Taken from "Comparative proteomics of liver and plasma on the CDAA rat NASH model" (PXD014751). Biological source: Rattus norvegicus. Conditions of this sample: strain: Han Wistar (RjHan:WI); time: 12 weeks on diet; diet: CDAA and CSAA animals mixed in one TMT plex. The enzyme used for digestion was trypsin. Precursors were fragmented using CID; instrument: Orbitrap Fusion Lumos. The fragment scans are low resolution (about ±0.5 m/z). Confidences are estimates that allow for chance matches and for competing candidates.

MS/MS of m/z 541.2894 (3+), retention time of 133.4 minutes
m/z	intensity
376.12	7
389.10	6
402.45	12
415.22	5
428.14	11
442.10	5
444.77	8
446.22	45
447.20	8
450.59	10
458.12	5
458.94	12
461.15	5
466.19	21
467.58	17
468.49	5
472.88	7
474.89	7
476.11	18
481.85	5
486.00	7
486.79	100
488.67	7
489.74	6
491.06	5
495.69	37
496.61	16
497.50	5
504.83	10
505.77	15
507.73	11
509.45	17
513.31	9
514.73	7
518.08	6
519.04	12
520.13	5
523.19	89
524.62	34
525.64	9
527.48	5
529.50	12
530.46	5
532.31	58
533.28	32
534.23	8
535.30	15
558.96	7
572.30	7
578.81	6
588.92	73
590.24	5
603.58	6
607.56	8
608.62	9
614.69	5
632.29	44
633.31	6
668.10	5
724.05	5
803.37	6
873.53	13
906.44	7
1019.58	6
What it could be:
1. [+229.1629]-SSADVDSVVSGTLR	0.99
Chemical formula: C64[13C]4H117N18[15N]O26
Theoretical neutral mass: 1620.8522 Da
Mass error: -3.6 ppm
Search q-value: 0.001
Measured neutral mass: 1620.846 Da
Cleavage: one end was not made by the enzyme
Residues the ladder does not order: S1-D4, D6-V8, V9-S10, T12-R14
Peak assignments: b8-H2O^2 486.79; b10^2 588.92; y4 446.22; y6 632.29; b8^2 495.69; y9^2 467.58; precursor-H2O^3 535.30; y4-H2O 428.14; y10-H2O^2 507.73; b4-H2O 572.30; a2 376.12; y3 389.10; y6 iso1 633.31; b4 590.24